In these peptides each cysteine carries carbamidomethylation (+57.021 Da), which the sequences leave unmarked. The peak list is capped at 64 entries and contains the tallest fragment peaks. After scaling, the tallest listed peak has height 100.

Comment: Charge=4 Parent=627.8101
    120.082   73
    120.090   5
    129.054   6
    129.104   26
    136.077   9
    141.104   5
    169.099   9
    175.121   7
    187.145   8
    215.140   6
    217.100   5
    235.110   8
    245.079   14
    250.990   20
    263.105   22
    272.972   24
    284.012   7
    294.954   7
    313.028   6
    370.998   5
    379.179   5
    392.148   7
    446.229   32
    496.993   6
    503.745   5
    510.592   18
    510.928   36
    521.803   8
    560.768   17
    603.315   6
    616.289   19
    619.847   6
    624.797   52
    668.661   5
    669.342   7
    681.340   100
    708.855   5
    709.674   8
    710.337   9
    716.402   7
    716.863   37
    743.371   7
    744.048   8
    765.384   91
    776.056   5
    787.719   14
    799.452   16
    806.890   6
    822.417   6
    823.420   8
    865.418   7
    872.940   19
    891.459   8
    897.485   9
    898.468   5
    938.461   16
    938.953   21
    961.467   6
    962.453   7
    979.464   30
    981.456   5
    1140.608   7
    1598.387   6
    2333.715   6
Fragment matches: {"y1": 175.121, "y6": 891.459, "y6^2": 446.229, "y7^2": 503.745, "y8^2": 560.768, "y9^2": 624.797, "y10^2": 681.340, "y11^2": 716.863, "y12^2": 765.384, "y12^3": 510.592, "y14^2": 872.940, "y15^2": 938.461, "y19^3": 787.719, "b2": 263.105, "b3": 392.148, "b7": 865.418, "b8": 979.464, "y9-17^2": 616.289, "a2": 235.110, "internal-PA-28": 141.104, "internal-PA": 169.099, "internal-DE": 245.079, "imm F": 120.082, "imm Y": 136.077}
Candidate: FDELKMTNPAIQNDFSYYRR 99%
Mods: none | Molecular formula: C112H166N30O34S | Calculated monoisotopic mass: 2507.1903 Da | Explained intensity: 63% | Bonds covered: 14 of 19 | Protein: CYFIP-related Rac1 interactor B (CYRIB, Q9NUQ9) | Protein's organism: Homo sapiens

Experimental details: The biological material was derived from Homo sapiens. Proteins were digested with trypsin. MS2 fragmentation method: HCD.